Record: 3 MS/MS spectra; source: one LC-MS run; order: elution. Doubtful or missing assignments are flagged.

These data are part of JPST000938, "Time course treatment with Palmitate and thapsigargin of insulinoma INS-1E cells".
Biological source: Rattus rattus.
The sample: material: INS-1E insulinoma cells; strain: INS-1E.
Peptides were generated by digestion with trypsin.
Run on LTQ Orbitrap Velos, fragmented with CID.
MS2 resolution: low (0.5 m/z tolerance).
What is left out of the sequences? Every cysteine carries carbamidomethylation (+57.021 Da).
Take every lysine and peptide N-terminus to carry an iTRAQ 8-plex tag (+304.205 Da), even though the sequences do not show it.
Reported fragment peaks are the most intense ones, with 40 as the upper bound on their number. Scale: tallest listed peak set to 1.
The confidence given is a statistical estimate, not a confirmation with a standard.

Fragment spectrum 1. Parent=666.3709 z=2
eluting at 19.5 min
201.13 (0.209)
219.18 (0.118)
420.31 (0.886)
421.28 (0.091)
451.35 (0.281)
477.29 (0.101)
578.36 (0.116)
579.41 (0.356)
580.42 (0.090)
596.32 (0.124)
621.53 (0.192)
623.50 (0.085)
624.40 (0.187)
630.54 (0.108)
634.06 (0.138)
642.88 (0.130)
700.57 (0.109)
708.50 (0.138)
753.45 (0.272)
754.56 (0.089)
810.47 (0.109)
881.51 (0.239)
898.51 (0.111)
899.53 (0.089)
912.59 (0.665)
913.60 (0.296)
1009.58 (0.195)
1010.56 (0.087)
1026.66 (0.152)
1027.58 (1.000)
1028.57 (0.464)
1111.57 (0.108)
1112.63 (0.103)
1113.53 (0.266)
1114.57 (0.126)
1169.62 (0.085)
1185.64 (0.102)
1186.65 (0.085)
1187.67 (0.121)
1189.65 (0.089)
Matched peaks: no ion series assigned
Sequence: unassigned

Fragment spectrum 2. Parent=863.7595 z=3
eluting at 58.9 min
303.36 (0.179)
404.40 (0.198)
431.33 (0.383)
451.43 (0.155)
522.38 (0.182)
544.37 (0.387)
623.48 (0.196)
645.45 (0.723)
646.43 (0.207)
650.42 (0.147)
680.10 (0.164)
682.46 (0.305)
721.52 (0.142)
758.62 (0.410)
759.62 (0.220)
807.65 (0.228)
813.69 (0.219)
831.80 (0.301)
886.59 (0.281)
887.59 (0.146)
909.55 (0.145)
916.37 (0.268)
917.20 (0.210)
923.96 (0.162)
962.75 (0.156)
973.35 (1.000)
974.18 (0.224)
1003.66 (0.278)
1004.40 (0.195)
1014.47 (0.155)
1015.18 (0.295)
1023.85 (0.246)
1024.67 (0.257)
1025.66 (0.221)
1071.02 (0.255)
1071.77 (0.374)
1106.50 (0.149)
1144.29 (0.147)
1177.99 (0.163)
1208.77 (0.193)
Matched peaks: no ion series assigned
Sequence: no confident match

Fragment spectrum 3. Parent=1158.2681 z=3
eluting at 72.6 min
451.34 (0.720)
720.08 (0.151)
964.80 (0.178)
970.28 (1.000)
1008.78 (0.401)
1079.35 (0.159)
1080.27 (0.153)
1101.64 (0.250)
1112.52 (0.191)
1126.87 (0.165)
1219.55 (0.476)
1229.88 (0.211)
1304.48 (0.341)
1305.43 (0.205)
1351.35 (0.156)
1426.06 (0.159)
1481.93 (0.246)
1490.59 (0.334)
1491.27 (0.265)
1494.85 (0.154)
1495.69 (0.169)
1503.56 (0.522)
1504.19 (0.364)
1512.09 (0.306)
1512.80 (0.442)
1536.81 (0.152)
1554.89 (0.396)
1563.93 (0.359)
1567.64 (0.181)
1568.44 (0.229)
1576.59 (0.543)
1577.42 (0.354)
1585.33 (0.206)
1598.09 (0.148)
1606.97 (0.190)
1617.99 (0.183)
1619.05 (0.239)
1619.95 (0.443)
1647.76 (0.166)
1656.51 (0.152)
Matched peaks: no ion series assigned
Sequence: no reliable match